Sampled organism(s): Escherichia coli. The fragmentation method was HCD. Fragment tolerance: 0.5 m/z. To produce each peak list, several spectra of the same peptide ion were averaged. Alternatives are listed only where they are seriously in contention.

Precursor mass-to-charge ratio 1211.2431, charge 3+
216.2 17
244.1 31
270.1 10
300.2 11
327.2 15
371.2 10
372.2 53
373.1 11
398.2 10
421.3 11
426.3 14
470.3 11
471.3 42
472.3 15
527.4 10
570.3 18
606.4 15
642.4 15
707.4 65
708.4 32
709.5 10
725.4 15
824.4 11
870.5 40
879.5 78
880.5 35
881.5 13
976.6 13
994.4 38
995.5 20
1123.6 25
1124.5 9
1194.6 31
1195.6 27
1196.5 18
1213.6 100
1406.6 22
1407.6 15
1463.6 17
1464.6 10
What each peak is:
  421.3 y3+ +FVR
  606.4 y5+ +GQ
  707.4 y6+ +T
  879.5 y8+ +GD
  994.4 y9+ +N[Deamidated]
  1123.6 y10+ +E
  1194.6 y11+ +A
  1406.6 y13+ +PD
  1463.6 y14+ +G
  244.1 b2+ +GW
  372.2 b3+ +Q
  471.3 b4+ +V
  570.3 b5+ +V
  398.2 b7++ +KP
  216.2 a2+
  824.4 a8+
  373.1 b3+ isotope
  472.3 b4+ isotope
  708.4 y6+ isotope
  880.5 y8+ isotope
  995.5 y9+ isotope
  1124.5 y10+ isotope
  1195.6 y11+ isotope
  1407.6 y13+ isotope
  1464.6 y14+ isotope
Proposed peptides: {"GWQVVKPGTVATDTVVN[Deamidated]TGAEGGPDAEN[Deamidated]GDTGQFVR": 0.90}
Modifications: deamidation on N17 and deamidation on N28
Theoretical neutral mass: 3630.7074 Da
Cleavages seen: 14 of 35
Protein match: Antigen 43 (flu, P39180)
Protein positions: 173-208
Residues the ladder does not order: G1-W2, K6-P7, G8-G22, P24-D25, G29-D30, G32-Q33, F34-R36